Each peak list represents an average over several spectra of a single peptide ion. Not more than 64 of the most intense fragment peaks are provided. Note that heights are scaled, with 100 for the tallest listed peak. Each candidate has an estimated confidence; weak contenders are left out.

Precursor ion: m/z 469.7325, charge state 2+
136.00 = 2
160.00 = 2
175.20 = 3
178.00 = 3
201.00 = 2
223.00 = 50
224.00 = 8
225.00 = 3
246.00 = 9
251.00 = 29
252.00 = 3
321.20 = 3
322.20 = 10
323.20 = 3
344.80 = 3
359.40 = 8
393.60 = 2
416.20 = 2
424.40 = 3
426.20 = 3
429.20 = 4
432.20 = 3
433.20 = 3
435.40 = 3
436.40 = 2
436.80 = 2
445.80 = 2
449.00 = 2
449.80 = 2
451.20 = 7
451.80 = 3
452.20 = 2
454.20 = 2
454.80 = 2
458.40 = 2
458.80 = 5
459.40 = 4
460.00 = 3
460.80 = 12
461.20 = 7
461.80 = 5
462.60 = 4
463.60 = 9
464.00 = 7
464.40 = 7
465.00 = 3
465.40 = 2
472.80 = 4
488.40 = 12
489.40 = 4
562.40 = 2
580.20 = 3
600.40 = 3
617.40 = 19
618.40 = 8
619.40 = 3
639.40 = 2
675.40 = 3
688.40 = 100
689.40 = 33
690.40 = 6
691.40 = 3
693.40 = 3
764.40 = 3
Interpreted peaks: [(688.40, "y6"), (223.00, "a2"), (689.40, "y6 M+1"), (251.00, "b2"), (617.40, "y5"), (488.40, "y4"), (460.80, "precursor-18^2"), (322.20, "b3"), (246.00, "y2"), (618.40, "y5 M+1"), (359.40, "y3"), (451.20, "b4"), (489.40, "y4 M+1"), (693.40, "b6"), (580.20, "b5"), (764.40, "b7"), (175.20, "y1"), (675.40, "b6-18"), (136.00, "immonium Y")]
Candidate: SYAEELAR
P(correct): 0.99
PTMs: none | Formula: C40H63N11O15 | Monoisotopic mass: 937.4505 Da | Share of listed intensity explained: 67% | Cleavages seen: 6 of 7 | Species: Danio rerio

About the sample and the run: The sample is from Danio rerio. Fragmentation by CID. Fragment masses are of low resolution, good to about 0.5 m/z.